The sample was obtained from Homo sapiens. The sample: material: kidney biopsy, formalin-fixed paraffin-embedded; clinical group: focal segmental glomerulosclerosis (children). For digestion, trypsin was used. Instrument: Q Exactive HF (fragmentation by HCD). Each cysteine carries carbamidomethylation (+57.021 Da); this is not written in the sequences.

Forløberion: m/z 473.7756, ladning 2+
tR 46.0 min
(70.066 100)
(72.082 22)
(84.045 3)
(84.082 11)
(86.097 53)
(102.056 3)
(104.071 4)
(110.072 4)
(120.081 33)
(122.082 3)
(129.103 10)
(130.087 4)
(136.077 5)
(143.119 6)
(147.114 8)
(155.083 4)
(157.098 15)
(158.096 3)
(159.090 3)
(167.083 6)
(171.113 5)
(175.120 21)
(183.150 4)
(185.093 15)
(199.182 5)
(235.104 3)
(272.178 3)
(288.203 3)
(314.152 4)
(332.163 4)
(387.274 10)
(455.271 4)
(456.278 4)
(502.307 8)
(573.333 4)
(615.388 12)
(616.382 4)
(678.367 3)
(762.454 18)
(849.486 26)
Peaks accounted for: 175.120 [y1 +R] | 387.274 [y3 +LV] | 502.307 [y4 +D] | 615.388 [y5 +L] | 762.454 [y6 +F] | 849.486 [y7 +S] | 185.093 [b2 +PS] | 332.163 [b3 +F] | 158.096 [y1-NH3] | 167.083 [b2-H2O] | 314.152 [b3-H2O] | 157.098 [a2] | 70.066 [P immonium] | 72.082 [V immonium] | 86.097 [L/I immonium] | 120.081 [F immonium]
Plausible peptides: {"PSFLDLVR": "near certain"}
Mods: none
Molecular formula: C44H71N11O12
Calculated mass: 945.5284 Da
Bond coverage: 6 of 7
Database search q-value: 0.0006
Neutral mass: 945.537 Da
Order taken from the database: L6-V7